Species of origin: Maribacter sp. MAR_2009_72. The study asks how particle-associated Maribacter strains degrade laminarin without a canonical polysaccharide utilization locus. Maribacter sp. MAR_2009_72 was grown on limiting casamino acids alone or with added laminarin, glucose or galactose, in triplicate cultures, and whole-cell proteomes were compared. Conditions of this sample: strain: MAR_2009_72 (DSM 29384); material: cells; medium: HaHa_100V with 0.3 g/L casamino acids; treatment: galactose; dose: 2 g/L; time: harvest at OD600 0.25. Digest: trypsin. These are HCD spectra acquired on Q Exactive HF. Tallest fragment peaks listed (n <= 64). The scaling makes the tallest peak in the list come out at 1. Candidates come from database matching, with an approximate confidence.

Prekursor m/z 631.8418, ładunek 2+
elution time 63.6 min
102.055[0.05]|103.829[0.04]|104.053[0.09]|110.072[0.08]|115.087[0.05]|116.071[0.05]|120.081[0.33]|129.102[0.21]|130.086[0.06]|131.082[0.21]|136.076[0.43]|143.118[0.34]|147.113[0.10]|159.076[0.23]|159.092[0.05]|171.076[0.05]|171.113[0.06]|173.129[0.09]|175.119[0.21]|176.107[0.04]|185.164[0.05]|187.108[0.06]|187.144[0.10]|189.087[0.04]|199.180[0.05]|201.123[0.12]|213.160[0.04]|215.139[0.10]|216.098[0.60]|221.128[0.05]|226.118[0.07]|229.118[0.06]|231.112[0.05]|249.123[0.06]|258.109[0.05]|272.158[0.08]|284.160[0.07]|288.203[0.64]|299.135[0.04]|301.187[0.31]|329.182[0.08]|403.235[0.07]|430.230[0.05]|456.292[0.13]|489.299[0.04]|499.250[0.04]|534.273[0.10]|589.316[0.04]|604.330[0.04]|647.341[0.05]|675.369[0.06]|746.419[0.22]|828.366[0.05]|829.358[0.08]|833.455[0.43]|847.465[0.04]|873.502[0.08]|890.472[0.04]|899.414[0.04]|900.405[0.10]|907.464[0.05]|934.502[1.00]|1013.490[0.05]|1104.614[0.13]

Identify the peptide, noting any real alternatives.
SAGITSLVMDLR
Reliability: 0.99
Other contenders: -

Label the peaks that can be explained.
175.119,y(1)
288.203,y(2)
403.235,y(3)
534.273,y(4)
746.419,y(6)
833.455,y(7)
934.502,y(8)
1104.614,y(10)
159.076,b(2)
216.098,b(3)
329.182,b(4)
430.230,b(5)
499.250,b(6)-H2O
131.082,a(2)
301.187,a(4)
143.118,int(GI-CO)
171.076,int(TS-H2O)
171.113,int(GI)
173.129,int(SL-CO)
185.164,int(LV-CO)
187.144,int(IT-CO)
189.087,int(TS)
201.123,int(SL)
213.160,int(LV)
215.139,int(IT)
229.118,int(DL)
104.053,imm. M

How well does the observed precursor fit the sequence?
Taking 631.8423 as the calculated m/z, the error equals -0.8 ppm.

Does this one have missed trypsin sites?
Zero missed sites.

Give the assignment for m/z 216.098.
The ion b(3) gives the peak at m/z 216.098; it corresponds to the first 3 residues (SAG), charge 1+.